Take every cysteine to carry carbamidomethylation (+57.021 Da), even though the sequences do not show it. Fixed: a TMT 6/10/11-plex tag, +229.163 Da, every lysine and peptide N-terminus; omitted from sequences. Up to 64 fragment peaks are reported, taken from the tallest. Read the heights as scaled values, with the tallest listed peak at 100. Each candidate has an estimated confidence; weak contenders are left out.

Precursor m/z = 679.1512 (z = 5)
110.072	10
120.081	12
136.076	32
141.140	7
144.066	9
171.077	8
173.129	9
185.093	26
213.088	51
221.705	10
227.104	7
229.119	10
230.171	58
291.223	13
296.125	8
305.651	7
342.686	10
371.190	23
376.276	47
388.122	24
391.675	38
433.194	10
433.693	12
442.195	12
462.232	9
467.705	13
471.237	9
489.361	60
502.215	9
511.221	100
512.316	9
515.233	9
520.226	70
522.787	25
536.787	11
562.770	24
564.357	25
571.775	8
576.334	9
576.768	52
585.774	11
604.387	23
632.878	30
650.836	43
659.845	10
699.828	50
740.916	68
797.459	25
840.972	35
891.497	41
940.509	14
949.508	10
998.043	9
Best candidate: RGS[Phospho]GDTSSLIDPDTSLSELRDIYDLK
Chance of being right: 0.98
Monoisotopic mass: 3390.6962 Da
Mass error: +6.9 ppm
Bond coverage: 14 of 25
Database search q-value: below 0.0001
Source protein: Leucine-rich repeat flightless-interacting protein 2 (Lrrfip2, A0A668KLE1)
Position in protein: 327-352
Species: Mus musculus
Measured neutral mass: 3390.720 Da
Stretches of unproven order: R1-S3, G4-D5, S7-L9, I10-D11, P12-D13, S17-E18, R20-Y23
Peak identities:
imm Y 136.076
int DP-CO 185.093
int DP 213.088
int ID 229.119
whole tag 230.171
b3²⁺ 305.651
b5-H3PO4²⁺ 342.686
y1 376.276
b5²⁺ 391.675
b6-H2O²⁺ 433.194
b6²⁺ 442.195
y2 489.361
b3-H3PO4 512.316
b8-H2O²⁺ 520.226
b9-H3PO4²⁺ 536.787
y7²⁺ 576.334
b9-H2O²⁺ 576.768
b9²⁺ 585.774
y3 604.387
y8²⁺ 632.878
b11-H3PO4²⁺ 650.836
b11²⁺ 699.828
y10²⁺ 740.916
y11²⁺ 797.459
y12²⁺ 840.972
y13²⁺ 891.497

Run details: The sample is from Mus musculus. Sample details: method: TMT labelled, phosphopeptide enrichment, LC-MS/MS. Protein digestion was performed with trypsin. Fragmentation | HCD.